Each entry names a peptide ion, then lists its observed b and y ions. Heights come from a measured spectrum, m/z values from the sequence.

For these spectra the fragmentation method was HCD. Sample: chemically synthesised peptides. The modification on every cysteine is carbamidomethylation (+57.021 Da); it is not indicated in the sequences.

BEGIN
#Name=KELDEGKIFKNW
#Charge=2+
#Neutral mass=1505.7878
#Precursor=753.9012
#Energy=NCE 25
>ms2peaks
205.10 | 5 y(1)
258.14 | 10 b(2)
319.14 | 60 y(2)
371.23 | 18 b(3)
447.24 | 27 y(3)
486.26 | 38 b(4)
594.30 | 18 y(4)
594.83 | 55 b(10)++
615.30 | 15 b(5)
625.33 | 12 y(10)++
651.86 | 100 b(11)++
689.85 | 38 y(11)++
707.39 | 15 y(5)
800.41 | 25 b(7)
892.50 | 27 y(7)
913.50 | 40 b(8)
1021.55 | 52 y(8)
1060.57 | 50 b(9)
1136.57 | 18 y(9)
1188.66 | 50 b(10)
1249.66 | 30 y(10)
1378.70 | 18 y(11)
END

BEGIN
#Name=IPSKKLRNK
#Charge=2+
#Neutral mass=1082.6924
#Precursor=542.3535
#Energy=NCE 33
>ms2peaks
147.11 | 2 y(1)
211.14 | 5 b(2)
261.16 | 1 y(2)
298.18 | 2 b(3)
393.77 | 5 y(6)++
417.26 | 2 y(3)
426.27 | 2 b(4)
437.29 | 13 y(7)++
469.30 | 2 b(8)++
485.81 | 100 y(8)++
530.34 | 11 y(4)
658.44 | 18 y(5)
786.53 | 9 y(6)
873.56 | 27 y(7)
970.62 | 12 y(8)
END

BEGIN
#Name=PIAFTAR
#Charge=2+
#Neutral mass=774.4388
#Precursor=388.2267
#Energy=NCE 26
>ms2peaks
175.12 | 6 y(1)
211.14 | 16 b(2)
282.18 | 5 b(3)
347.20 | 4 y(3)
494.27 | 15 y(4)
565.31 | 100 y(5)
678.39 | 38 y(6)
END

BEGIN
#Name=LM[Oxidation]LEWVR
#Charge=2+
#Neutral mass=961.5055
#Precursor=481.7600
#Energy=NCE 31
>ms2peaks
175.12 | 16 y(1)
261.13 | 20 b(2)
274.19 | 5 y(2)
374.21 | 3 b(3)
425.22 | 3 y(6)++
460.27 | 21 y(3)
589.31 | 30 y(4)
702.39 | 100 y(5)
849.43 | 14 y(6)
END

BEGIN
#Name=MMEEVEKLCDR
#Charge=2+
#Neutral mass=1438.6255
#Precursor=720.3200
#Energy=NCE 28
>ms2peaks
175.12 | 31 y(1)
263.09 | 46 b(2)
290.15 | 7 y(2)
346.18 | 1 y(5)++
392.13 | 36 b(3)
450.18 | 33 y(3)
460.24 | 9 y(7)++
521.17 | 44 b(4)
524.76 | 24 y(8)++
563.26 | 55 y(4)
589.28 | 74 y(9)++
620.24 | 16 b(5)
654.80 | 56 y(10)++
691.36 | 63 y(5)
749.28 | 10 b(6)
820.40 | 100 y(6)
877.38 | 2 b(7)
919.47 | 60 y(7)
990.46 | 10 b(8)
1048.51 | 42 y(8)
1150.49 | 2 b(9)
1177.55 | 61 y(9)
1265.52 | 11 b(10)
1308.59 | 13 y(10)
END

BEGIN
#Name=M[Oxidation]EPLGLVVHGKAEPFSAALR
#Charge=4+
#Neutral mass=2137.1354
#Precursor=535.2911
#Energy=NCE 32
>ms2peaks
175.12 | 20 y(1)
277.09 | 30 b(2)
359.24 | 25 y(3)
381.22 | 25 y(7)++
428.57 | 5 y(12)+++
430.28 | 30 y(4)
517.31 | 100 y(5)
545.31 | 5 y(10)++
551.31 | 20 y(16)+++
573.82 | 10 y(11)++
589.01 | 10 y(17)+++
621.36 | 45 y(18)+++
642.35 | 45 y(12)++
664.38 | 25 y(6)
691.88 | 20 y(13)++
741.41 | 15 y(14)++
761.43 | 45 y(7)
826.47 | 50 y(16)++
883.01 | 30 y(17)++
890.47 | 10 y(8)
961.51 | 15 y(9)
1146.63 | 10 y(11)
END

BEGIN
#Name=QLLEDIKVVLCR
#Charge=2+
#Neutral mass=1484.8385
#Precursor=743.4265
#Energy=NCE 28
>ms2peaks
175.12 | 26 y(1)
242.15 | 67 b(2)
335.15 | 19 y(2)
355.23 | 43 b(3)
387.74 | 3 y(6)++
444.28 | 26 y(7)++
448.23 | 51 y(3)
484.28 | 13 b(4)
501.79 | 14 y(8)++
547.30 | 72 y(4)
566.31 | 24 y(9)++
599.30 | 38 b(5)
622.86 | 96 y(10)++
646.37 | 81 y(5)
679.40 | 28 y(11)++
712.39 | 19 b(6)
774.47 | 100 y(6)
840.48 | 3 b(7)
887.55 | 63 y(7)
939.55 | 18 b(8)
1002.58 | 63 y(8)
1038.62 | 12 b(9)
1131.62 | 75 y(9)
1244.70 | 72 y(10)
END

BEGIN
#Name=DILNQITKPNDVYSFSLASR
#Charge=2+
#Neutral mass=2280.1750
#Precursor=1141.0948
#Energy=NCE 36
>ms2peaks
175.12 | 8 y(1)
229.12 | 42 b(2)
262.15 | 4 y(2)
333.19 | 5 y(3)
342.20 | 26 b(3)
446.27 | 3 y(4)
456.25 | 17 b(4)
533.30 | 7 y(5)
584.30 | 22 b(5)
678.33 | 2 y(12)++
680.37 | 7 y(6)
697.39 | 3 b(6)
742.38 | 4 y(13)++
767.40 | 10 y(7)
798.44 | 1 b(7)
930.47 | 13 y(8)
970.50 | 1 y(17)++
1029.54 | 29 y(9)
1144.56 | 5 y(10)
1258.61 | 5 y(11)
1355.66 | 100 y(12)
1483.75 | 13 y(13)
1584.80 | 23 y(14)
1697.89 | 6 y(15)
1825.94 | 1 y(16)
1939.99 | 1 y(17)
END

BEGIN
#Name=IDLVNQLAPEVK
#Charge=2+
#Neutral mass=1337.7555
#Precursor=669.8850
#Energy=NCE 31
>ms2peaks
147.11 | 15 y(1)
229.12 | 31 b(2)
246.18 | 15 y(2)
342.20 | 36 b(3)
375.22 | 3 y(3)
441.27 | 6 b(4)
449.75 | 2 y(8)++
472.28 | 100 y(4)
499.29 | 1 y(9)++
543.31 | 26 y(5)
555.31 | 3 b(5)
555.83 | 1 y(10)++
656.40 | 18 y(6)
683.37 | 5 b(6)
784.46 | 7 y(7)
796.46 | 3 b(7)
867.49 | 4 b(8)
898.50 | 45 y(8)
997.57 | 16 y(9)
1110.65 | 5 y(10)
1225.68 | 7 y(11)
END